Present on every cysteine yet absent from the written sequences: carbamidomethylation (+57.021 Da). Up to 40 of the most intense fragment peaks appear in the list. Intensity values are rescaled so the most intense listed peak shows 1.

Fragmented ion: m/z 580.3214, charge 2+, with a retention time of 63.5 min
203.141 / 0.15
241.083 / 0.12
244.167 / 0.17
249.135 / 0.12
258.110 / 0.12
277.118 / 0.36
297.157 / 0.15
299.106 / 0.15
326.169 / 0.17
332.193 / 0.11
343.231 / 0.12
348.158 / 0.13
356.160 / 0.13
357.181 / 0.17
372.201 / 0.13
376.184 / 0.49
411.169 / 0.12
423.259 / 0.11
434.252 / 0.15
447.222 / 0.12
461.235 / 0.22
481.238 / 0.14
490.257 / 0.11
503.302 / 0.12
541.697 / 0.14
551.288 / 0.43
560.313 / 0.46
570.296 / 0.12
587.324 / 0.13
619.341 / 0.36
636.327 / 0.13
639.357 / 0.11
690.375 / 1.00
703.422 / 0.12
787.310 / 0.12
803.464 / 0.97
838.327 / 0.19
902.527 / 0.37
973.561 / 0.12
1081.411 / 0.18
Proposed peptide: GEAVLAFEVPK (0.99)
Molecular formula: C54H86N12O16
Cleavages seen: 7 of 10
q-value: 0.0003
Observed mass: 1158.628 Da
Peak annotations: 244.17 [y2+], 343.23 [y3+], 619.34 [y5+], 690.38 [y6+], 803.46 [y7+], 902.53 [y8+], 973.56 [y9+], 258.11 [b3+], 357.18 [b4+], 326.17 [int(EVP)], 332.19 [int(LAF)], 376.18 [int(FEV)], 447.22 [int(AFEV)], 461.24 [int(LAFE)]

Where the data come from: Proteins were subjected to digestion with trypsin. Measurements were performed with timsTOF Pro as the instrument.